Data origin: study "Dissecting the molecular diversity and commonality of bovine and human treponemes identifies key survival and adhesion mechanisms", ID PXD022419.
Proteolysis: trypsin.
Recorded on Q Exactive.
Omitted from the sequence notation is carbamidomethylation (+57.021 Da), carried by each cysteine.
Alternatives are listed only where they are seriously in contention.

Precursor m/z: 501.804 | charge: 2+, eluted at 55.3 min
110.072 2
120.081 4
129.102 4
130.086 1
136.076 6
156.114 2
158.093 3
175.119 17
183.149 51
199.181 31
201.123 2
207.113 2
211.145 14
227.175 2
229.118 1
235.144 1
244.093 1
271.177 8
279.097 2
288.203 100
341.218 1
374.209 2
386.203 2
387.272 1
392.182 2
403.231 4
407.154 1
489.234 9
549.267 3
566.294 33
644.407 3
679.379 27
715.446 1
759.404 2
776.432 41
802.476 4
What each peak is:
- 175.119: y1
- 288.203: y2
- 403.231: y3
- 566.294: y4
- 679.379: y5
- 776.432: y6
- 227.175: b2
- 158.093: y1-NH3
- 271.177: y2-NH3
- 386.203: y3-NH3
- 549.267: y4-NH3
- 759.404: y6-NH3
- 199.181: a2
- 183.149: int(IP-CO)
- 201.123: int(DI-CO)
- 211.145: int(IP)
- 229.118: int(DI)
- 279.097: int(YD)
- 374.209: int(PIY)
- 392.182: int(IYD)
- 489.234: int(PIYD)
- 136.076: imm(Y)
Call: LIPIYDIR, probability 0.99
Calculated monoisotopic mass: 1001.5910 Da | Matched intensity: 93% | Cleavages seen: 6 of 7 | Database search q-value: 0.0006 | Protein: ATP-binding cassette domain-containing protein (FUT82_12465, A0AAE6M8A9) | Location: 335-342 | Precursor neutral mass: 1001.593 Da | Order not shown by the fragments: none
Apparently also in the isolation window: VYGGEVVSAGSILVR (3+, m/z 502.62): y3 387.272, y6 644.407, y7 715.446, y8 802.476